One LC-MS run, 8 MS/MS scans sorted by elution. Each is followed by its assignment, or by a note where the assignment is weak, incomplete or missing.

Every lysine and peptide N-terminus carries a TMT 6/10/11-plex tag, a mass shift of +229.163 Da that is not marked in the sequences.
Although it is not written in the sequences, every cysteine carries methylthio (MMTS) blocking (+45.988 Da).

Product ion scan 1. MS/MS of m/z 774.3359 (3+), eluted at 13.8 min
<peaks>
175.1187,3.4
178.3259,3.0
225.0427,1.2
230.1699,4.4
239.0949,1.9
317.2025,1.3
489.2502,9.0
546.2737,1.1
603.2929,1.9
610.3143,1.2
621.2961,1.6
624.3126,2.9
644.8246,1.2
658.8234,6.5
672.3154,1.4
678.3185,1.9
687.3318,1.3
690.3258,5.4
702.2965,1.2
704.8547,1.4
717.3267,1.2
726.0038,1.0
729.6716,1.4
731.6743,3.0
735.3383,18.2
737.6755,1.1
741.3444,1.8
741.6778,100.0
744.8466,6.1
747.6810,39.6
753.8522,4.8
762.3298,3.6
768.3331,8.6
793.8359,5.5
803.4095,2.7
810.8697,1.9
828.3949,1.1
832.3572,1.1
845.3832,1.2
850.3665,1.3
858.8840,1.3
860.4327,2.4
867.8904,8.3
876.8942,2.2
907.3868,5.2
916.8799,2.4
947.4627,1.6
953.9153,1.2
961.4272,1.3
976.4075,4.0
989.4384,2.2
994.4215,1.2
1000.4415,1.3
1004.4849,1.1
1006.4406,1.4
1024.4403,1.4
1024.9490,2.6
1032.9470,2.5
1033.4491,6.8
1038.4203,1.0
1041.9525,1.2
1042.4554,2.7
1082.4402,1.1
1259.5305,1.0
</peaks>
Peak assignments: y1 175.1187 | tag ion 230.1699 | b1 317.2025 | b3 489.2502 | b4 546.2737 | b5 603.2929 | y7 621.2961 | b12^2 624.3126 | b13-H3PO4^2 658.8234 | b6-H2O 672.3154 | y8 678.3185 | b14-H3PO4^2 687.3318 | b6 690.3258 | y9-H2O 717.3267 | y9 735.3383 | precursor-H3PO4^3 741.6778 | b15-H3PO4^2 744.8466 | precursor-H2O^3 768.3331 | b15^2 793.8359 | b7 803.4095 | y19-H3PO4^2 810.8697 | y10-H2O 832.3572 | b18-H3PO4^2 845.3832 | y10 850.3665 | b8 860.4327 | y21-H3PO4^2 867.8904 | y11 907.3868 | y21^2 916.8799 | b9 947.4627 | y23-H3PO4^2 953.9153 | y12-H3PO4 976.4075 | b22-H3PO4^2 989.4384 | b10 1004.4849 | b23-H3PO4^2 1024.9490 | b22^2 1038.4203
Proposed sequence: SGDGGSLGSGSRS(ph)GDGGSSGSGAR
Probability: 70%
Could also be: SGDGGSLGSGS(ph)RSGDGGSSGSGAR (30%)
Positional isomers that this scan does not fully resolve.
Protein match: Protein CDV3 (Cdv3, Q4VAA2)
Protein's organism: Mus musculus

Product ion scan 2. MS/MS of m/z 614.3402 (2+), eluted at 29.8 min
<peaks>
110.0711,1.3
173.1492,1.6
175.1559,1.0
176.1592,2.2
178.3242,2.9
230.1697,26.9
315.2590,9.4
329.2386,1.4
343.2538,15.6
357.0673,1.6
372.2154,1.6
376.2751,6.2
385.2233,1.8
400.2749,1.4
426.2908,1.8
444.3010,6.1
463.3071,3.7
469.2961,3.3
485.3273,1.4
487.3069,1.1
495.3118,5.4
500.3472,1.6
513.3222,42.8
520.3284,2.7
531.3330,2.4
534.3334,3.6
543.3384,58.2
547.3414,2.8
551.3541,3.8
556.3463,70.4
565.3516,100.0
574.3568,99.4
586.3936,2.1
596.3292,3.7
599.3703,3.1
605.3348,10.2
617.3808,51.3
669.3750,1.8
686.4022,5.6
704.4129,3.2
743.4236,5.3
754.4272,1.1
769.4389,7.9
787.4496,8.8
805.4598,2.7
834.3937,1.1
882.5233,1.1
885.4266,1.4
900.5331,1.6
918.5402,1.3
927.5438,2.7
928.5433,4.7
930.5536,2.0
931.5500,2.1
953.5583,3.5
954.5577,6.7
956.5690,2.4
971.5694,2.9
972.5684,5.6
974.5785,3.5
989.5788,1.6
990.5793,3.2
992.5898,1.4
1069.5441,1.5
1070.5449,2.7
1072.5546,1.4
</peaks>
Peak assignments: tag ion 230.1697 | a1 315.2590 | b1 343.2538 | y1 376.2751 | b2-H2O 426.2908 | b2 444.3010 | y2 463.3071 | b3-H3PO4 513.3222 | y3 520.3284 | precursor-H3PO4^2 565.3516 | y4-H2O 599.3703 | precursor-H2O^2 605.3348 | y4 617.3808 | y5-H3PO4 686.4022 | b6-H3PO4 754.4272 | y6-H3PO4 787.4496 | b6-H2O 834.3937 | y6 885.4266
Proposed sequence: ITS(ph)PGSK
Probability: 98%
Could also be: nothing close
Protein match: Palladin (Palld, Q9ET54)
Protein's organism: Mus musculus

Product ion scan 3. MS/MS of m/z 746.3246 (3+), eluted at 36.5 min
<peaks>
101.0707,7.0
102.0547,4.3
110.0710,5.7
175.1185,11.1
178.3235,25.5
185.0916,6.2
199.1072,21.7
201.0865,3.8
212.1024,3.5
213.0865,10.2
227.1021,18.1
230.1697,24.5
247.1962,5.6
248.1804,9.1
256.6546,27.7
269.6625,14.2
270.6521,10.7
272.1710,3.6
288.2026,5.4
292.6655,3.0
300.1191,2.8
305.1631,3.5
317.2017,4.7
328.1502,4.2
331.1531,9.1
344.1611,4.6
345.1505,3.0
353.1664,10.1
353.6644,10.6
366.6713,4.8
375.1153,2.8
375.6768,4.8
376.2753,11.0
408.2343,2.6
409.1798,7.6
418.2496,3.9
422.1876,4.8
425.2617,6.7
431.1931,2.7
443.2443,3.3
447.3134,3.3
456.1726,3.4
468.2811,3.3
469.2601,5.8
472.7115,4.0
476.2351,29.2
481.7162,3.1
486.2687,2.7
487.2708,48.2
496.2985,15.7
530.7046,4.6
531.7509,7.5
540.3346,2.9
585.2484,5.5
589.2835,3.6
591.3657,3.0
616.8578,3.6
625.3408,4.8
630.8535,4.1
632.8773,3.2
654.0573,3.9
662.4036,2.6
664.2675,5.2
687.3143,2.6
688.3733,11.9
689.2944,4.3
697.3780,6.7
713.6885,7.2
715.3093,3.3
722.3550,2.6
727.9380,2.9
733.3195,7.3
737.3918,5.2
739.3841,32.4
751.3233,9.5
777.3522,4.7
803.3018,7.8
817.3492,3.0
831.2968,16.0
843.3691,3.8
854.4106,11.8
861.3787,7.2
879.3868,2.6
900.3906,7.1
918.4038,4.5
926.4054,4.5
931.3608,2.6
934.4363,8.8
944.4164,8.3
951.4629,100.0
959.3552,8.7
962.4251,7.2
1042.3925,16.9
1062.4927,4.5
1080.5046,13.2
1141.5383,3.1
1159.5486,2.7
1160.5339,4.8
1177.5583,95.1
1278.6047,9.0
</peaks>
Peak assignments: immonium Q 101.0707 | immonium E 102.0547 | immonium H 110.0710 | y1 175.1185 | int PD-CO 185.0916 | int TP 199.1072 | int EA 201.0865 | int PD 213.0865 | int PE 227.1021 | tag ion 230.1697 | y2 288.2026 | b1 317.2017 | int TPE 328.1502 | int PCQ 375.1153 | y3-NH3 408.2343 | b2 418.2496 | y3 425.2617 | int EPDN 456.1726 | y8^2 476.2351 | b3-H3PO4 487.2708 | y4 496.2985 | y9-H2O^2 531.7509 | b3 585.2484 | y10^2 589.2835 | y5 625.3408 | int PDNEAH 664.2675 | y6-NH3 722.3550 | b5-H3PO4 733.3195 | y6 739.3841 | a5 803.3018 | b5 831.2968 | y7 854.4106 | b6-H3PO4 861.3787 | a6 931.3608 | y8-NH3 934.4363 | y8 951.4629 | b6 959.3552 | b7-H3PO4 962.4251 | b7-H2O 1042.3925 | y9-H2O 1062.4927 | y9 1080.5046 | y10-H2O 1159.5486 | y10-NH3 1160.5339 | y10 1177.5583 | y11 1278.6047
Proposed sequence: STS(ph)PCQTPEPDNEAHIR
Probability: 98%
Could also be: nothing close
Protein match: Ubiquitin carboxyl-terminal hydrolase 20 (Usp20, Q8C6M1)
Protein's organism: Mus musculus

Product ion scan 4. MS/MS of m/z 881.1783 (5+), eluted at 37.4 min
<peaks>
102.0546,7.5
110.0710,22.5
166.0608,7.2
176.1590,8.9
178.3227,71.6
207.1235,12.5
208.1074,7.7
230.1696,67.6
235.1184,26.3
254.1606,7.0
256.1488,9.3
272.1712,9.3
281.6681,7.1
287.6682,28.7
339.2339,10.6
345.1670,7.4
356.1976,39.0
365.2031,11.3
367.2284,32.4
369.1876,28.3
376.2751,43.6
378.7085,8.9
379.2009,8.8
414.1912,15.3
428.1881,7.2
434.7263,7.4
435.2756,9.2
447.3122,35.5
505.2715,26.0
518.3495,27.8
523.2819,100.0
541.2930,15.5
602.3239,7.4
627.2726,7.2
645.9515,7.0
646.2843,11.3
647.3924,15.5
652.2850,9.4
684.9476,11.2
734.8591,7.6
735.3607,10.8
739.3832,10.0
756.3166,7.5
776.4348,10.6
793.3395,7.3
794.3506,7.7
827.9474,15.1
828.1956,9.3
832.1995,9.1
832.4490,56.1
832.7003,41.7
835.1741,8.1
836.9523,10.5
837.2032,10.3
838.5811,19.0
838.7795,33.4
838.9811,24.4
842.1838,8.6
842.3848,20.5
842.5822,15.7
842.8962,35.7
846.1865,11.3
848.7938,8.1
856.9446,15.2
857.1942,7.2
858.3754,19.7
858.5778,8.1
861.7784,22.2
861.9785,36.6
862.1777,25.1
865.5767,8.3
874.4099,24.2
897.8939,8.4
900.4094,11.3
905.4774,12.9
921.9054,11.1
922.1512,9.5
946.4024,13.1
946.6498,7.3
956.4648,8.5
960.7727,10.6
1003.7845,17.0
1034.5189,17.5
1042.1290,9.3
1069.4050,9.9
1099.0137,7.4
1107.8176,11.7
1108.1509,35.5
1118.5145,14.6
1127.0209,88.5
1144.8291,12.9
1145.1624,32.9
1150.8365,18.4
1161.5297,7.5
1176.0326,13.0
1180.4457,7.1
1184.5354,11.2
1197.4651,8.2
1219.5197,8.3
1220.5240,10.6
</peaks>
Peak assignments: immonium E 102.0546 | immonium H 110.0710 | tag ion 230.1696 | a1 339.2339 | b1 367.2284 | int PRD 369.1876 | y1 376.2751 | b5-H3PO4^2 379.2009 | b5^2 428.1881 | y2 447.3122 | y3 518.3495 | b3-H3PO4 523.2819 | y4 647.3924 | y10^2 734.8591 | y10^2 iso1 735.3607 | y5 776.4348 | y12^2 842.8962 | y21^3 874.4099 | y13^2 900.4094 | y6 905.4774 | y7 1034.5189 | y18-NH3^2 1118.5145 | y18^2 1127.0209 | y19^2 1184.5354
Proposed sequence: HSS(ph)PHQS(ph)EDEEEPRDGPLGEDSERYDEEEEAAK
Probability: 65%
Could also be: HS(ph)SPHQS(ph)EDEEEPRDGPLGEDSERYDEEEEAAK (20%)
Positional isomers that this scan does not fully resolve.
Protein match: Glycogen [starch] synthase, muscle (Gys1, Q9Z1E4)
Protein's organism: Mus musculus

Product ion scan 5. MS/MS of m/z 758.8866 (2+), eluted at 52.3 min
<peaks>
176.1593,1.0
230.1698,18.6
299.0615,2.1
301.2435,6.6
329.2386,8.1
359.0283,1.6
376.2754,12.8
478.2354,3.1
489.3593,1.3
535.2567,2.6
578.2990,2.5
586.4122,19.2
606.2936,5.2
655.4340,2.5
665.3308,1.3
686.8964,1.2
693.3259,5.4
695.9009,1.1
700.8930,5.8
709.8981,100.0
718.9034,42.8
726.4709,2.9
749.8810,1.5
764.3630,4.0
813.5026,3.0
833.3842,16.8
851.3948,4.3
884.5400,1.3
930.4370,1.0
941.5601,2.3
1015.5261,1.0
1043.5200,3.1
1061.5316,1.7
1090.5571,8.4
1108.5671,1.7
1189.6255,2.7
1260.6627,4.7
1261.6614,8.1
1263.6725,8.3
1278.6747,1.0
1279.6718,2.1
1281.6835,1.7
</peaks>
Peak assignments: tag ion 230.1698 | a1 301.2435 | b1 329.2386 | y1 376.2754 | b2 478.2354 | y2 489.3593 | b3 535.2567 | a4 578.2990 | y3 586.4122 | b4 606.2936 | y4-H3PO4 655.4340 | a5 665.3308 | b5 693.3259 | precursor-H3PO4^2 709.8981 | y5-H3PO4 726.4709 | precursor-H2O^2 749.8810 | b6 764.3630 | y6-H3PO4 813.5026 | b7-H3PO4 833.3842 | y7-H3PO4 884.5400 | b8-H3PO4 930.4370 | y8-H3PO4 941.5601 | b9-H3PO4 1043.5200 | y9-H3PO4 1090.5571
Proposed sequence: VCGASAS(ph)PLK
Probability: 99%
Could also be: nothing close
Protein match: Myomesin 2 (Myom2, Q14BI5)
Protein's organism: Mus musculus

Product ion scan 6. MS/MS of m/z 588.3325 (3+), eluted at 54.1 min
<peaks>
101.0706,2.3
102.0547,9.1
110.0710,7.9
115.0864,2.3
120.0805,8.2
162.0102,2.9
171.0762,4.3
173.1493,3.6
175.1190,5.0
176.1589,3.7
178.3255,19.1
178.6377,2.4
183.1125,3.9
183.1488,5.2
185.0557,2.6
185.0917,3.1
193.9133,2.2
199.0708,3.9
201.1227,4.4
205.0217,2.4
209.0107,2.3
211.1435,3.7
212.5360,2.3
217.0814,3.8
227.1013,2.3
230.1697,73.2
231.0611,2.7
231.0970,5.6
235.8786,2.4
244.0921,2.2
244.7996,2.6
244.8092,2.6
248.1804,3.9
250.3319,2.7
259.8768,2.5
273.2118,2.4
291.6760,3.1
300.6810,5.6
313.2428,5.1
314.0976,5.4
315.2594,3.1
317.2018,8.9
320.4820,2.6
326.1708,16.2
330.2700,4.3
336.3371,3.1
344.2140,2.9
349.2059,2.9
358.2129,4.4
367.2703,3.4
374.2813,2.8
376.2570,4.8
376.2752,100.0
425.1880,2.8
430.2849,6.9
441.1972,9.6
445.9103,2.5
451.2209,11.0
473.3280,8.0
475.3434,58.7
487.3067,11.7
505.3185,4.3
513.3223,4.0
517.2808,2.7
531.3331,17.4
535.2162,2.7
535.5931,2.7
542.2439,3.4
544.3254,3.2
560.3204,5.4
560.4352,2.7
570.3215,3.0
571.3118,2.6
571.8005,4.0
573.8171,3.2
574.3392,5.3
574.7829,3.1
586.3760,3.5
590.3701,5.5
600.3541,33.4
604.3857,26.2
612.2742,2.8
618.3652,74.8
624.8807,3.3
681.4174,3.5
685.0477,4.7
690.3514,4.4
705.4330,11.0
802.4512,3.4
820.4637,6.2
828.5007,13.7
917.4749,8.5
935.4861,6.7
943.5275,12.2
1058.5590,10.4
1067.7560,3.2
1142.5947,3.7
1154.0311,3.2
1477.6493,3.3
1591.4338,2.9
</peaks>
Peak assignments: immonium E 102.0547 | int PL-CO 183.1488 | int SP 185.0917 | int DT-H2O 199.0708 | int PL 211.1435 | int DT 217.0814 | tag ion 230.1697 | int DD 231.0611 | int TE 231.0970 | b1 317.2018 | int PLD 326.1708 | y4-H2O^2 344.2140 | y1 376.2752 | b2 430.2849 | int PLDD 441.1972 | y2 475.3434 | b3-H2O 513.3223 | b3 531.3331 | int PLDDT 542.2439 | y3-H2O 586.3760 | a4 590.3701 | b4-H2O 600.3541 | y3 604.3857 | b4 618.3652 | y4 705.4330 | y5-H2O 802.4512 | y5 820.4637 | b6 828.5007 | y6-H2O 917.4749 | y6 935.4861 | b7 943.5275 | b8 1058.5590
Proposed sequence: SLTSPLDDTEVK
Probability: 99%
Could also be: nothing close
Protein match: Vesicle-associated membrane protein-associated protein B (Vapb, Q9QY76)
Protein's organism: Mus musculus

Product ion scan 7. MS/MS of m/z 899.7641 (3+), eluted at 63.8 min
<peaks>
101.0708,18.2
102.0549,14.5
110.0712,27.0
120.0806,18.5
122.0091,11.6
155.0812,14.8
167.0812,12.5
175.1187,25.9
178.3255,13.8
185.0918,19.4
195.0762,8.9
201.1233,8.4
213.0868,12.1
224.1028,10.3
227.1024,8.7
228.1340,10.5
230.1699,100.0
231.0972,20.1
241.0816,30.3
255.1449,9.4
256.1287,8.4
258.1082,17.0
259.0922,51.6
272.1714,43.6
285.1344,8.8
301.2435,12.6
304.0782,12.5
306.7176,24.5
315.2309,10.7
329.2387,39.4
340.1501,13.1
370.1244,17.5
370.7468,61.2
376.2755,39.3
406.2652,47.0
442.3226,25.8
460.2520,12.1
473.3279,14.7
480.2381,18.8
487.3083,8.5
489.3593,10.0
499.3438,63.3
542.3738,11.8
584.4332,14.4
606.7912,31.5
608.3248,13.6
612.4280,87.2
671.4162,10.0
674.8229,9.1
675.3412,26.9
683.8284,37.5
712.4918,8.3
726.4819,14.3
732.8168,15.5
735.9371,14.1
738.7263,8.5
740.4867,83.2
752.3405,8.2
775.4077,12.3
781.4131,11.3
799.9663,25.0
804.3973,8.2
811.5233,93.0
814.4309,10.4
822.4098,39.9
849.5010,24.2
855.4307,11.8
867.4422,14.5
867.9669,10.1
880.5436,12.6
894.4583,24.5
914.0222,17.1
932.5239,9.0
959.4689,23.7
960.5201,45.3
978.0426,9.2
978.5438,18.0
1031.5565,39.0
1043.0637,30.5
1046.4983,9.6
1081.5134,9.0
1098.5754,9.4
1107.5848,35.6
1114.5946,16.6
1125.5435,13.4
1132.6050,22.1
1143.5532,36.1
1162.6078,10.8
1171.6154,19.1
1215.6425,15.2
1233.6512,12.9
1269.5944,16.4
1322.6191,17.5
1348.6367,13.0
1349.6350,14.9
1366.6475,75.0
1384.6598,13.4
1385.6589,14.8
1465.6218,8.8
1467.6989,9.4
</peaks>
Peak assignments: immonium Q 101.0708 | immonium H 110.0712 | immonium F 120.0806 | int PG 155.0812 | int PS-H2O 167.0812 | y1 175.1187 | int PS 185.0918 | tag ion 230.1699 | y2-NH3 255.1449 | int TPG 256.1287 | y2 272.1714 | int HF 285.1344 | a1 301.2435 | b1 329.2387 | b2 442.3226 | y4 460.2520 | y8^2 480.2381 | b3 499.3438 | a4 584.4332 | y11-H3PO4^2 606.7912 | b4 612.4280 | y6 675.3412 | y13-H3PO4^2 683.8284 | a5 712.4918 | y13^2 732.8168 | b5 740.4867 | y7-H2O 804.3973 | b6 811.5233 | y7 822.4098 | a7 932.5239 | y8 959.4689 | b7 960.5201 | b8 1031.5565 | y9 1046.4983 | b9-H2O 1114.5946 | y10-H2O 1125.5435 | b9 1132.6050 | y10 1143.5532 | b10-H2O 1215.6425 | b10 1233.6512 | y12-H3PO4 1269.5944 | y13-H3PO4 1366.6475 | y14-H3PO4 1467.6989
Proposed sequence: VLGLQACATTPGS(ph)PSHFSQTSPR
Probability: 99%
Could also be: nothing close
Protein match: General transcription factor 3C polypeptide 2 (Gtf3c2, D3Z7I0)
Protein's organism: Mus musculus

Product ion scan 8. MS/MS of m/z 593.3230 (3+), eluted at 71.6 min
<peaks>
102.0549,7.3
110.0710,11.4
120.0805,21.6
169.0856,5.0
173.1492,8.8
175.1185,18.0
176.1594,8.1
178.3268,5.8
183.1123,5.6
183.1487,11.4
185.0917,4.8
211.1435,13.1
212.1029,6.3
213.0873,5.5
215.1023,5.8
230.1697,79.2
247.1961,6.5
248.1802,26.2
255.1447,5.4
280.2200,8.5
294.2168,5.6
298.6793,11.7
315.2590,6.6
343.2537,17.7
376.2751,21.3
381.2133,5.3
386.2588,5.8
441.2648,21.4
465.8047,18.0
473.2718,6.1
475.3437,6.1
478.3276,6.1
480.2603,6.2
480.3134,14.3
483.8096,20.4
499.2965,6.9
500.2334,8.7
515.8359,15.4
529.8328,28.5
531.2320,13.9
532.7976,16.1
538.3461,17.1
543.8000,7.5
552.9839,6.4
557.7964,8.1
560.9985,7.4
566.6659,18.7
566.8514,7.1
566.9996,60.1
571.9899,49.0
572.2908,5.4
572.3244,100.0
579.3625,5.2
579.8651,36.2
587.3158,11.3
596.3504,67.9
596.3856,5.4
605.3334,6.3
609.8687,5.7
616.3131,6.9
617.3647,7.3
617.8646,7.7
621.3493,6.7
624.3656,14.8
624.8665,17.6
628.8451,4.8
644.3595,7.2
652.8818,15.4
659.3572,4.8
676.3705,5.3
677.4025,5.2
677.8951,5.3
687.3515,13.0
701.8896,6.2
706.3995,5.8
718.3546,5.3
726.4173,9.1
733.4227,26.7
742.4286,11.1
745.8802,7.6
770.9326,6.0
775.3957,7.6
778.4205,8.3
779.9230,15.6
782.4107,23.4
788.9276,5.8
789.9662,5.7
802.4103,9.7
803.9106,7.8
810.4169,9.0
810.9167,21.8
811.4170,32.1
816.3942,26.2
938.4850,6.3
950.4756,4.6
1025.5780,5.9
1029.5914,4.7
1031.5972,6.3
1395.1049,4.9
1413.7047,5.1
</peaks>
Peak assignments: y1 175.1185 | tag ion 230.1697 | a1 315.2590 | b1 343.2537 | y3 531.2320 | b6^2 566.8514 | y7^2 587.3158 | b3 605.3334 | b7^2 624.3656 | b7^2 iso1 624.8665 | b4 676.3705 | y9^2 718.3546 | b8^2 745.8802
Proposed sequence: LCLAVKDY(ph)IR
Probability: 90%
Could also be: nothing close
Protein match: 26S proteasome non-ATPase regulatory subunit 12 (Psmd12, Q9D8W5)
Protein's organism: Mus musculus

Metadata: Derived from Mus musculus. Tissue proteins extracted, trypsin digested, TMT 10-plex labeled and pooled; acetyl-lysine immunoaffinity enrichment, then TiO2 phosphopeptide enrichment of flow-through; 2D nanoLC-MS/MS on Dionex UltiMate 3000 with Orbitrap Fusion Lumos, MS2 quantification. The sample: strain: C57BL/6J; material: quadriceps muscle; extract: TiO2 phosphopeptide enrichment (acetyl-lysine flow-through); sex: female; mixed groups: young, aged, aged + Corylin, pooled reference. The proteins underwent trypsin digestion. The spectra were recorded on Orbitrap Fusion Lumos.